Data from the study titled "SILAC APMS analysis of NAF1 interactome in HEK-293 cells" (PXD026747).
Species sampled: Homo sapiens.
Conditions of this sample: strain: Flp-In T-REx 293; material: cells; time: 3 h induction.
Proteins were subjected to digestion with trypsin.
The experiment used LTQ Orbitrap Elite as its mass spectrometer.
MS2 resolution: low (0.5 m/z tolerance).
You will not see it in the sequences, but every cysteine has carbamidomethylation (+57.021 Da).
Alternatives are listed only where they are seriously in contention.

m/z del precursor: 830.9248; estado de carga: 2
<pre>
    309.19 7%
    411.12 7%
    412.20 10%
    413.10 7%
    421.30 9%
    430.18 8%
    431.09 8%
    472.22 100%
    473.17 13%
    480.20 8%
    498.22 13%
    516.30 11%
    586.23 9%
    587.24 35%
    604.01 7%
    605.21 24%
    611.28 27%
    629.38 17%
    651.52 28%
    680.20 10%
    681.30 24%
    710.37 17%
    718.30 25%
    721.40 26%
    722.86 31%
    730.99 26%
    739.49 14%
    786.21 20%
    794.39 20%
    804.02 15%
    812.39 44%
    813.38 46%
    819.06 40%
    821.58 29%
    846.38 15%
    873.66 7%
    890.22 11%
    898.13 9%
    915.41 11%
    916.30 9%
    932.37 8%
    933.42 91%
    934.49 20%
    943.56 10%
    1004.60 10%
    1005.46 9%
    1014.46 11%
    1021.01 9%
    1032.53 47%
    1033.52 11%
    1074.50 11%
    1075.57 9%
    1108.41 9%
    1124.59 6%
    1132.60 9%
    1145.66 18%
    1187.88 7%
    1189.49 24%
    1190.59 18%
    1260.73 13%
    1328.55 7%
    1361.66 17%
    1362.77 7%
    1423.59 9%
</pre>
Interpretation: SIVTDLVSQMDPHGR[Label:13C(6)] (99%)
Elemental formula: C63[13C]6H115N21O24S
Calculated mass: 1659.8346 Da
Share of listed intensity explained: 55%
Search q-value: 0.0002
Observed mass: 1659.835 Da
Order not shown by the fragments: S1-I2, P12-H13, G14-R15
What each peak is: 472.22 = y4 | 473.17 = y4 isotope | 498.22 = b5-H2O | 516.30 = b5 | 587.24 = y5 | 611.28 = b6-H2O | 629.38 = b6 | 681.30 = y12++ | 710.37 = b7-H2O | 718.30 = y6 | 730.99 = y13++ | 846.38 = y7 | 915.41 = y8-H2O | 933.42 = y8 | 934.49 = y8 isotope | 943.56 = b9 | 1014.46 = y9-H2O | 1032.53 = y9 | 1033.52 = y9 isotope | 1074.50 = b10 | 1075.57 = b10 isotope | 1145.66 = y10 | 1189.49 = b11 | 1190.59 = b11 isotope | 1260.73 = y11 | 1361.66 = y12 | 1362.77 = y12 isotope | 1423.59 = b13